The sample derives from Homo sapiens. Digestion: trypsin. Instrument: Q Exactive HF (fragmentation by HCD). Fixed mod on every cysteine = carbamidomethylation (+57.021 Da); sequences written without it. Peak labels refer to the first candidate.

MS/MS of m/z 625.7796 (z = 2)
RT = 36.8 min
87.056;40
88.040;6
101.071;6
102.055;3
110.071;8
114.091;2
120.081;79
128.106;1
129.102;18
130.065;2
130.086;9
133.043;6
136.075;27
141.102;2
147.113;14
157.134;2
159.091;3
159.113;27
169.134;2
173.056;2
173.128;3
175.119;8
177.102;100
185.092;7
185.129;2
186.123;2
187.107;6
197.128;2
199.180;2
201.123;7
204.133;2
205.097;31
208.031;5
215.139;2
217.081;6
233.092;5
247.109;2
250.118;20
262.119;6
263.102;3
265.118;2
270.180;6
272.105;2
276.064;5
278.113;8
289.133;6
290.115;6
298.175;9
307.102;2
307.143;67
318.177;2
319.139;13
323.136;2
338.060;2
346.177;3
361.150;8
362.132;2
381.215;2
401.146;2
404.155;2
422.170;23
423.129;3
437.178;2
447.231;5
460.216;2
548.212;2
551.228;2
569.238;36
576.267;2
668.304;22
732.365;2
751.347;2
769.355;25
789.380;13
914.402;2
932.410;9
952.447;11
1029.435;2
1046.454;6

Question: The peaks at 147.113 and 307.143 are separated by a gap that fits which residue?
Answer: The two peaks differ by 160.030; this matches cysteine (C) with carbamidomethylation, residue mass 160.031.

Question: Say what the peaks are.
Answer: a2 = 177.10; immonium F = 120.08; y2 = 307.14; immonium N = 87.06; y4 = 569.24; b2 = 205.10; immonium Y = 136.08; y6 = 769.36; y3 = 422.17; y5 = 668.30; int. NY-CO = 250.12; y1-H2O = 129.10; y1 = 147.11; b3 = 319.14; y7 = 932.41; y1-NH3 = 130.09; int. NY = 278.11; int. TV = 201.12; immonium C(cam) = 133.04; y2-H2O = 289.13; y8 = 1046.45; y2-NH3 = 290.12; int. FN = 262.12; immonium D = 88.04; int. DC = 276.06; int. TV-CO = 173.13; int. FD = 263.10; y6-H2O = 751.35; int. YT-H2O = 247.11; y8-NH3 = 1029.44; y3-H2O = 404.16; int. YT = 265.12; y4-H2O = 551.23; y7-H2O = 914.40

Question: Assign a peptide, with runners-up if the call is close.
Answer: GFNYTVFDCK (confident)

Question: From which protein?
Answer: Dynein axonemal assembly factor 10 (DNAAF10, Q96MX6), residues 16 to 25.

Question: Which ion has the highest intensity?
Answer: Ion a2 is the peak at m/z 177.102: the first 2 residues (GF), charge 1+, minus CO.

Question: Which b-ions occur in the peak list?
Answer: b2 and b3.